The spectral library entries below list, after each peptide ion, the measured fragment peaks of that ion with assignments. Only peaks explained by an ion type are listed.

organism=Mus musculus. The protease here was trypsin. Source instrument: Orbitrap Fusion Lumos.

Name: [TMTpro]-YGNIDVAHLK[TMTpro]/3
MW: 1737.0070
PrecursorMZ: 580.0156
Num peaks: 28
110.072 100 imm(H)
136.076 31 imm(Y)
172.071 3 int GN
181.109 4 int AH-CO
209.104 11 int AH
223.156 10 int HL-CO
229.120 3 int ID
251.152 6 int HL
305.215 13 whole tag
308.172 4 int VAH
351.237 13 y3^2
386.753 4 y4^2
440.284 3 a1
451.322 57 y1
468.280 15 b1
525.303 13 b2
564.406 50 y2
587.814 4 b8^2
611.349 6 a3
639.344 59 b3
701.464 23 y3
724.437 5 a4
752.427 11 b4
772.497 12 y4
867.455 72 b5
938.530 3 a6
966.527 19 b6
1037.570 21 b7
Confidence: probable